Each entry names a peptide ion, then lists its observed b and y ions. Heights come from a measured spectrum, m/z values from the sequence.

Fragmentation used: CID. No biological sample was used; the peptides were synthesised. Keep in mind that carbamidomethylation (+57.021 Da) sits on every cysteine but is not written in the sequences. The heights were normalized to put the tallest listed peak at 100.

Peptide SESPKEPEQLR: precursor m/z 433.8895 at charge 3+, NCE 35
175.119 ... 12% <y1>, 208.634 ... 1% <y3++>, 217.082 ... 1% <b2>, 273.156 ... 1% <y4++>, 288.203 ... 3% <y2>, 304.114 ... 6% <b3>,
321.682 ... 12% <y5++>, 329.656 ... 2% <b6++>, 386.203 ... 2% <y6++>, 401.167 ... 32% <b4>, 416.262 ... 36% <y3>, 442.703 ... 1% <b8++>,
450.251 ... 2% <y7++>, 498.777 ... 100% <y8++>, 506.733 ... 2% <b9++>, 529.262 ... 2% <b5>, 542.293 ... 2% <y9++>, 545.304 ... 2% <y4>,
563.275 ... 32% <b10++>, 606.815 ... 7% <y10++>, 642.357 ... 3% <y5>, 658.304 ... 4% <b6>, 771.400 ... 1% <y6>

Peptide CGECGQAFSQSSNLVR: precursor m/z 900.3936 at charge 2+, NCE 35
274.187 ... 3% <y2>, 347.102 ... 11% <b3>, 387.271 ... 8% <y3>, 501.314 ... 11% <y4>, 507.133 ... 9% <b4>, 519.272 ... 3% <y9++>,
564.154 ... 7% <b5>, 588.346 ... 19% <y5>, 647.331 ... 1% <y12++>, 675.378 ... 62% <y6>, 692.213 ... 16% <b6>, 727.346 ... 11% <y13++>,
763.250 ... 19% <b7>, 791.868 ... 5% <y14++>, 803.437 ... 27% <y7>, 820.378 ... 2% <y15++>, 890.469 ... 100% <y8>, 910.318 ... 11% <b8>,
997.350 ... 9% <b9>, 1037.537 ... 81% <y9>, 1108.575 ... 79% <y10>, 1125.409 ... 15% <b10>, 1212.441 ... 8% <b11>, 1236.633 ... 11% <y11>,
1293.655 ... 27% <y12>, 1299.473 ... 4% <b12>, 1413.516 ... 4% <b13>, 1453.685 ... 15% <y13>, 1526.600 ... 7% <b14>, 1625.668 ... 15% <b15>

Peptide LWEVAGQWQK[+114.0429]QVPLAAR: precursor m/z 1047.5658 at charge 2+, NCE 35
300.171 ... 2% <b2>, 317.193 ... 3% <y3>, 429.213 ... 4% <b3>, 430.277 ... 3% <y4>, 527.330 ... 100% <y5>, 528.282 ... 27% <b4>,
599.319 ... 4% <b5>, 626.398 ... 21% <y6>, 655.870 ... 2% <y10++>, 656.340 ... 2% <b6>, 748.410 ... 5% <y12++>, 754.457 ... 19% <y7>,
784.399 ... 16% <b7>, 832.931 ... 6% <b13++>, 889.473 ... 5% <b14++>, 897.984 ... 4% <y15++>, 970.478 ... 9% <b8>, 991.024 ... 25% <y16++>,
996.595 ... 22% <y8>, 1098.537 ... 6% <b9>, 1124.653 ... 21% <y9>, 1310.733 ... 26% <y10>, 1340.675 ... 6% <b10>, 1438.791 ... 5% <y11>,
1468.733 ... 6% <b11>, 1495.813 ... 24% <y12>, 1566.850 ... 11% <y13>, 1567.802 ... 46% <b12>, 1665.918 ... 2% <y14>, 1777.938 ... 3% <b14>,
1848.976 ... 3% <b15>, 1920.013 ... 3% <b16>

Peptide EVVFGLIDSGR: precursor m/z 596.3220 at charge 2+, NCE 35
229.118 ... 13% <b2>, 232.140 ... 4% <y2>, 319.172 ... 15% <y3>, 328.187 ... 11% <b3>, 432.732 ... 23% <y8++>, 434.199 ... 60% <y4>,
475.255 ... 14% <b4>, 482.267 ... 21% <y9++>, 531.801 ... 6% <y10++>, 532.277 ... 12% <b5>, 547.283 ... 100% <y5>, 645.361 ... 20% <b6>,
660.367 ... 22% <y6>, 717.389 ... 63% <y7>, 758.445 ... 17% <b7>, 864.457 ... 64% <y8>, 873.472 ... 7% <b8>, 960.504 ... 3% <b9>,
963.526 ... 31% <y9>, 1017.525 ... 4% <b10>, 1062.594 ... 9% <y10>

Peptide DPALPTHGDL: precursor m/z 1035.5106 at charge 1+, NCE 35
441.209 ... 4% <y4>, 639.310 ... 38% <y6>, 732.367 ... 6% <b7>, 752.394 ... 17% <y7>, 789.389 ... 7% <b8>, 823.431 ... 10% <y8>,
904.416 ... 8% <b9>, 920.484 ... 100% <y9>

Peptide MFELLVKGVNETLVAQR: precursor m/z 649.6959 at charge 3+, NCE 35
279.116 ... 13% <b2>, 293.687 ... 2% <y5++>, 303.178 ... 8% <y2>, 344.211 ... 2% <y6++>, 374.215 ... 42% <y3>, 408.159 ... 13% <b3>,
408.732 ... 4% <y7++>, 465.754 ... 7% <y8++>, 473.283 ... 100% <y4>, 509.294 ... 3% <b9++>, 515.288 ... 1% <y9++>, 521.243 ... 14% <b4>,
543.799 ... 7% <y10++>, 566.315 ... 2% <b10++>, 586.367 ... 31% <y5>, 607.846 ... 11% <y11++>, 630.836 ... 22% <b11++>, 634.327 ... 22% <b5>,
657.380 ... 18% <y12++>, 681.360 ... 29% <b12++>, 687.415 ... 18% <y6>, 713.922 ... 42% <y13++>, 733.395 ... 21% <b6>, 737.902 ... 41% <b13++>,
770.464 ... 37% <y14++>, 787.437 ... 25% <b14++>, 816.457 ... 6% <y7>, 822.955 ... 9% <b15++>, 834.986 ... 77% <y15++>, 861.490 ... 7% <b7>,
886.984 ... 1% <b16++>, 908.520 ... 18% <y16++>, 918.512 ... 3% <b8>, 930.500 ... 9% <y8>, 1017.580 ... 11% <b9>, 1086.590 ... 6% <y10>,
1131.623 ... 2% <b10>, 1260.666 ... 2% <b11>, 1361.713 ... 3% <b12>

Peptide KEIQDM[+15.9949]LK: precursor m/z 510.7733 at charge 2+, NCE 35
258.145 ... 5% <b2>, 260.197 ... 5% <y2>, 371.229 ... 11% <b3>, 407.232 ... 46% <y3>, 499.287 ... 8% <b4>, 522.259 ... 16% <y4>,
614.314 ... 43% <b5>, 650.318 ... 22% <y5>, 761.350 ... 8% <b6>, 763.402 ... 70% <y6>, 874.434 ... 27% <b7>, 892.444 ... 100% <y7>

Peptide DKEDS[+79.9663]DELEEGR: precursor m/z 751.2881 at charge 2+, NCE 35
232.140 ... 9% <y2>, 244.129 ... 4% <b2>, 361.183 ... 18% <y3>, 373.172 ... 8% <b3>, 488.199 ... 14% <b4>, 490.226 ... 16% <y4>,
565.206 ... 2% <y9++>, 571.200 ... 3% <b9++>, 603.310 ... 15% <y5>, 635.722 ... 1% <b10++>, 655.197 ... 2% <b5>, 664.232 ... 3% <b11++>,
693.775 ... 100% <y11++>, 732.352 ... 21% <y6>, 770.224 ... 6% <b6>, 847.379 ... 13% <y7>, 899.267 ... 3% <b7>, 1012.351 ... 4% <b8>,
1014.378 ... 13% <y8>, 1129.405 ... 5% <y9>, 1141.393 ... 5% <b9>, 1258.447 ... 1% <y10>, 1270.436 ... 5% <b10>, 1327.457 ... 1% <b11>

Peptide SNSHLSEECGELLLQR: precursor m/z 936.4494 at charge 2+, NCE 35
303.178 ... 3% <y2>, 416.262 ... 13% <y3>, 426.173 ... 11% <b4>, 494.766 ... 2% <y8++>, 522.706 ... 3% <b9++>, 529.346 ... 13% <y4>,
539.257 ... 25% <b5>, 626.289 ... 8% <b6>, 642.430 ... 15% <y5>, 755.332 ... 10% <b7>, 771.472 ... 5% <y6>, 792.396 ... 27% <y13++>,
828.494 ... 21% <y7>, 835.912 ... 19% <y14++>, 849.394 ... 2% <b15++>, 884.374 ... 17% <b8>, 892.933 ... 4% <y15++>, 988.524 ... 27% <y8>,
1044.405 ... 8% <b9>, 1101.427 ... 3% <b10>, 1117.567 ... 31% <y9>, 1230.469 ... 14% <b11>, 1246.610 ... 26% <y10>, 1333.642 ... 100% <y11>,
1343.553 ... 14% <b12>, 1446.726 ... 35% <y12>, 1456.637 ... 18% <b13>, 1569.721 ... 11% <b14>, 1583.785 ... 2% <y13>, 1697.780 ... 7% <b15>

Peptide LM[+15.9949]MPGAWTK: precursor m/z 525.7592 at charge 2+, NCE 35
248.160 ... 3% <y2>, 261.127 ... 42% <b2>, 392.167 ... 23% <b3>, 434.240 ... 4% <y3>, 469.217 ... 11% <y8++>, 489.220 ... 2% <b4>,
505.277 ... 2% <y4>, 562.298 ... 3% <y5>, 617.279 ... 3% <b6>, 659.351 ... 78% <y6>, 790.392 ... 100% <y7>, 803.358 ... 8% <b7>,
904.406 ... 3% <b8>, 937.427 ... 3% <y8>